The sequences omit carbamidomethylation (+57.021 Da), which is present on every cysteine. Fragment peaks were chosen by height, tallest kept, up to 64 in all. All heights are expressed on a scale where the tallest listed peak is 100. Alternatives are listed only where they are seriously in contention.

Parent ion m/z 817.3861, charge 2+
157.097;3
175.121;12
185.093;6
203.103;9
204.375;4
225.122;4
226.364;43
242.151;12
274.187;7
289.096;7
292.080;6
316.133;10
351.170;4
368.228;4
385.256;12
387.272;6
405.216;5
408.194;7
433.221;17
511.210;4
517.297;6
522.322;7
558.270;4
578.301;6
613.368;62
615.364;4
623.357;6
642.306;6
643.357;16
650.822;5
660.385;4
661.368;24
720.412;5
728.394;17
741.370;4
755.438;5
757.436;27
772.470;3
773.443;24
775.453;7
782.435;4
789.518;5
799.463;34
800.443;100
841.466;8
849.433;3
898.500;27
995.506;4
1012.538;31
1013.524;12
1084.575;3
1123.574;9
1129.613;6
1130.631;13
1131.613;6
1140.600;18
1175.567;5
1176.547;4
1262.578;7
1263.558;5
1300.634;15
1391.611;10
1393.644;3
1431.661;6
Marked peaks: 175.12: y1 | 185.09: b2-H2O | 203.10: b2 | 274.19: y2 | 316.13: b3-H2O | 387.27: y3 | 613.37: y5 | 642.31: y11-NH3++ | 650.82: y11++ | 728.39: y6 | 898.50: y8 | 995.51: y9-NH3 | 1012.54: y9 | 1123.57: y10-NH3 | 1140.60: y10 | 1300.63: y11 | 1431.66: y12
Best candidate: TTMCQNGLDPELVR
P(correct): 99%
Not ruled out: none close
Mods: only the fixed ones
Molecular formula: C66H112N20O24S2
Monoisotopic mass: 1632.7600 Da
Mass error: -1.4 ppm
Cleavages seen: 10 of 13
Observed mass: 1632.758 Da
Residues whose order the peaks leave open: G7-L8, P10-E11

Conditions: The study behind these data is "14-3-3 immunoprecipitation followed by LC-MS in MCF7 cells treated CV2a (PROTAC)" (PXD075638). Sample origin: Homo sapiens. Sample conditions: strain: MCF7; material: cells; extract: pan-14-3-3 immunoprecipitation. Proteolytic enzyme: trypsin. The fragmentation method was HCD, and the measurements were made on Orbitrap Exploris 480.